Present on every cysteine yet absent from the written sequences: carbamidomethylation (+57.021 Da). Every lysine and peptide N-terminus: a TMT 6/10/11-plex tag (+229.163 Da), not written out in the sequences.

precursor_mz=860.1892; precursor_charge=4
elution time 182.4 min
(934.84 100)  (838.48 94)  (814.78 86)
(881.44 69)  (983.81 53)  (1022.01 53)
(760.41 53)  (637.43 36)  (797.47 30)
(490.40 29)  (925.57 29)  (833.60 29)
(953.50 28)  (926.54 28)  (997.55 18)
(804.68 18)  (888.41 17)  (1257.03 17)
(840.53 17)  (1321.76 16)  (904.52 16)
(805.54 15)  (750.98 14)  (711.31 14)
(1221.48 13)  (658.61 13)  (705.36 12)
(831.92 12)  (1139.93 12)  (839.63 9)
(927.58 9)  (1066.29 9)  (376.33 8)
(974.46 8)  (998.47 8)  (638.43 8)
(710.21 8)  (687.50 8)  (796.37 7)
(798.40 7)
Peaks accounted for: 376.33 [y1], 490.40 [y2], 637.43 [y3], 797.47 [y4], 926.54 [y5], 997.55 [y6], 833.60 [b13^2], 658.61 [b16^3], 1066.29 [b18^2], 711.31 [b18^3], 1139.93 [b19^2], 1221.48 [b20^2], 814.78 [b20^3], 1257.03 [b21^2], 934.84 [b23^3], 983.81 [b24^3], 760.41 [b19^3 or b5-18], 838.48 [b21^3 or y12^2], 638.43 [y3 M+1], 798.40 [y4 M+1], 927.58 [y5 M+1], 998.47 [y6 M+1]
Peptide candidates: {"NSVTFVAEQVSHHPPISAFYAECFNK": 0.90}
Modifications: only the fixed ones
Chemical formula: C151[13C]8H235N37[15N]2O44S
Theoretical neutral mass: 3436.7280 Da
Mass error: -0.1 ppm
Explained intensity: 65%
Bond coverage: 10 of 25
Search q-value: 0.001
Organism: Homo sapiens
Precursor neutral mass: 3436.728 Da

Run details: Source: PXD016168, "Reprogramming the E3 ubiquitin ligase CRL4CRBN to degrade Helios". The sample analysed here came from Homo sapiens. The sample: run type: fraction series; strain: Jurkat; material: cells; health: T-cell acute lymphoblastic leukemia cell line; time: 4 hours; tmt channels: vehicle (DMSO) x3, ALV1 1 µM, ALV2 1 µM; fraction: 16. Proteolysis: trypsin. MS2 spectra: CID, acquired on Orbitrap Fusion Lumos. Fragment masses are of low resolution, good to about 0.5 m/z.